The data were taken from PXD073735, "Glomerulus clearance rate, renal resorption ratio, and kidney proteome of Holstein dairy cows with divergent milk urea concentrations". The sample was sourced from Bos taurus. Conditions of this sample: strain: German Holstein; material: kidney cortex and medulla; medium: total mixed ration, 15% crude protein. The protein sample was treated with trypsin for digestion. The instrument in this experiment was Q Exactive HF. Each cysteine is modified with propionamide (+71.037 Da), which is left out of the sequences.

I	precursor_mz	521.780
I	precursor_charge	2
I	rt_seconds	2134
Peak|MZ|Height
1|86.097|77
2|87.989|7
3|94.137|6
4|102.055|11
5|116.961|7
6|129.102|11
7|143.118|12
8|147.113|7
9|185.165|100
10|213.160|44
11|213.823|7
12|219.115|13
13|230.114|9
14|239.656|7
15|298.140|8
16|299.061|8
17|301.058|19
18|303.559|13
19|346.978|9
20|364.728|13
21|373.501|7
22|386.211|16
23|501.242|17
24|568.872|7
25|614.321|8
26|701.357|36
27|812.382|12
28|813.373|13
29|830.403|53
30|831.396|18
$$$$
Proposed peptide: VLESLDRPN
Confidence: 0.99
Not ruled out: none in contention
Modified residues: none
Molecular formula: C44H75N13O16
Share of listed intensity explained: 69%
Bonds covered: 6 of 8
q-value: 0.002
Source protein: BRI3 binding protein (BRI3BP, F6QPX6)
Position in protein: 260-268
Taxon: Bos taurus
Peptide ends: one end was not made by the enzyme
Residues the ladder does not order: V1-L2, P8-N9
Annotated peaks:
185.165  a2
86.097  imm L/I
830.403  y7
213.160  b2
701.357  y6
501.242  y4
386.211  y3
813.373  y7-NH3
812.382  y7-H2O
102.055  imm E
230.114  y2
614.321  y5